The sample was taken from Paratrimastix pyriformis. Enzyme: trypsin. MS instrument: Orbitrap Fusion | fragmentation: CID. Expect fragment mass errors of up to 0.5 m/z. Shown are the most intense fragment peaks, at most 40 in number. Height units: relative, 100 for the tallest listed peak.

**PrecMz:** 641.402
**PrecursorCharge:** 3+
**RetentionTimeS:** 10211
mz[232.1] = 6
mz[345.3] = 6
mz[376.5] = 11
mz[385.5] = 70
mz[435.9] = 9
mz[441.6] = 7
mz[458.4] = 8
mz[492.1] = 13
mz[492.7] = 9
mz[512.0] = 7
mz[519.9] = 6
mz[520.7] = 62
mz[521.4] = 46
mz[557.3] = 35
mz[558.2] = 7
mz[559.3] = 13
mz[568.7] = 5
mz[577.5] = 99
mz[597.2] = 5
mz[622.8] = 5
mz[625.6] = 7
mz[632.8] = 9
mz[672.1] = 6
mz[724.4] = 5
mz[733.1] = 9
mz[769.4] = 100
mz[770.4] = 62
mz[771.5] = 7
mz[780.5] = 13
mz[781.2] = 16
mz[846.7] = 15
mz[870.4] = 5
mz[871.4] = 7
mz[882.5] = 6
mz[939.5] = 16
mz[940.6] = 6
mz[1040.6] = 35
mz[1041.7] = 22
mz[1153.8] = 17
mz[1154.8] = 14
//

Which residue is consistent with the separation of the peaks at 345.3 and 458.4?
Difference 113.1, in line with leucine or isoleucine (L/I) (residue mass 113.1).

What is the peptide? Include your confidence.
[TMT6plex]-TIIPTDLGLPLTILGR
Certainty: confident

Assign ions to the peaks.
232.1 [y2] | 345.3 [y3] | 385.5 [y7 2+] | 435.9 [b6 2+] | 458.4 [y4] | 512.0 [b8-H2O 2+] | 520.7 [b8 2+] | 557.3 [b3] | 558.2 [b3 M+1] | 559.3 [y5] | 577.5 [b9 2+] | 733.1 [b12 2+] | 769.4 [y7] | 770.4 [y7 M+1] | 780.5 [b13-H2O 2+] | 870.4 [b6] | 882.5 [y8] | 939.5 [y9] | 940.6 [y9 M+1] | 1040.6 [b8] | 1041.7 [b8 M+1] | 1153.8 [b9] | 1154.8 [b9 M+1]

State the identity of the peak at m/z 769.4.
At m/z 769.4: y7, corresponding to the last 7 residues (PLTILGR), charge 1+.

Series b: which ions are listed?
b3, b6, b8, b9 and b12.

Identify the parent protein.
DDH domain-containing protein (PAPYR_6582, A0ABQ8UH98), residues 204 to 219.

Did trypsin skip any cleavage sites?
Count: 0.